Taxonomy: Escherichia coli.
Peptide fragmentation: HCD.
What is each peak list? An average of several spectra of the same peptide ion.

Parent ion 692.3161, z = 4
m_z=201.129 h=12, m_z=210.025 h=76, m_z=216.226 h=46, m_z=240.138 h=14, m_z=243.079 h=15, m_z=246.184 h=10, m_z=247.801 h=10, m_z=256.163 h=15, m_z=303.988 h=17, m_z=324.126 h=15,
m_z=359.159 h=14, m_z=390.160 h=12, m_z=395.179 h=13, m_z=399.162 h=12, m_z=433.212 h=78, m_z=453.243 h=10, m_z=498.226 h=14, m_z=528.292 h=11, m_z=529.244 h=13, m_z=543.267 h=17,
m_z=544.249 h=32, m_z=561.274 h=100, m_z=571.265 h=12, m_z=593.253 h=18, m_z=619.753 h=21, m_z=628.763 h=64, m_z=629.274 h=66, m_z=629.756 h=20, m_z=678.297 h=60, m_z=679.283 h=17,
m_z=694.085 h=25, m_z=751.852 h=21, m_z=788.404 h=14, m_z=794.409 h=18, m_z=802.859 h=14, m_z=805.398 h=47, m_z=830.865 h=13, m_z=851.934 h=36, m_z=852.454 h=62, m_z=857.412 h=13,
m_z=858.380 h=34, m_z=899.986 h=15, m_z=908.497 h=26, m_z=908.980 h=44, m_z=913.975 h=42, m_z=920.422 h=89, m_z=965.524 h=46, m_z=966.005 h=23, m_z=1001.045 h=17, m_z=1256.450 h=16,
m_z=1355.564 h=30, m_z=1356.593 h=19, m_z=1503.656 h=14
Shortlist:
1. ADHAKGDYPDDAVFTGSVDIMQGNSR | high
Formula: C116H176N34O43S
Explained intensity: 49%
Backbone bonds with an ion: 12 of 25
Protein match: LPS-assembly protein LptD (lptD, P31554)
Protein positions: 56-81
Protein's organism: Escherichia coli
Peak assignments:
* 561.274 = y5
* 920.422 = y8
* 433.212 = y4
* 629.274 = b12(2+) isotope
* 628.763 = b12(2+)
* 678.297 = b13(2+)
* 805.398 = y7
* 858.380 = b8
* 544.249 = y5-17
* 1355.564 = b13
* 619.753 = b12-18(2+)
* 751.852 = b14(2+)
* 593.253 = b11(2+)
* 543.267 = y5-18
* 324.126 = b3
* 359.159 = y3-17
* 498.226 = int(PDDAV)
* 395.179 = b4
* 830.865 = b16(2+)